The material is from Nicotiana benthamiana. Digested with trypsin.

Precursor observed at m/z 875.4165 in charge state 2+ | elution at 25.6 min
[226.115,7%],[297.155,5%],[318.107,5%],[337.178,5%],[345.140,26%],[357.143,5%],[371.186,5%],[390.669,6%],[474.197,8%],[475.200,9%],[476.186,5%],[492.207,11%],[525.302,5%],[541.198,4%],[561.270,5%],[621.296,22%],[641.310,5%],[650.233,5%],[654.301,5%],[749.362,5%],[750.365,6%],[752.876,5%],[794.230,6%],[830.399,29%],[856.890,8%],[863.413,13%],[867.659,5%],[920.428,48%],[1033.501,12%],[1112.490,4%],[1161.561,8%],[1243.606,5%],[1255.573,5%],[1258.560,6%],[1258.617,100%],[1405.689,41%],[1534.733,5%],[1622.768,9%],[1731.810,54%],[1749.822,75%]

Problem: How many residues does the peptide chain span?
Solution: A total of 16 residues.

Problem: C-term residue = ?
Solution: The residue is lysine (K).

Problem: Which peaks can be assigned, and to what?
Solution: 1258.617 y12 | 1749.822 prec | 920.428 y9 | 1405.689 y13 | 830.399 b7 | 345.140 b3 | 621.296 y6 | 863.413 y8 | 1033.501 y10 | 492.207 b4 | 1161.561 y11 | 474.197 b4-H2O | 749.362 y7 | 1534.733 y14 | 1255.573 b12-H2O | 1112.490 b10-NH3

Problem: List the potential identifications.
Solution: QSEFPQLGNQGSWGSK
Reliability: firm, 99%

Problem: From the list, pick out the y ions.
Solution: y6, y7, y8, y9, y10, y11, y12, y13 and y14.

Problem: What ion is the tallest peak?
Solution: The ion y12 gives the peak at m/z 1258.617; it corresponds to the last 12 residues (PQLGNQGSWGSK), charge 1+.

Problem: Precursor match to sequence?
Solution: Against the calculated m/z of 875.4132, the error is +3.8 ppm.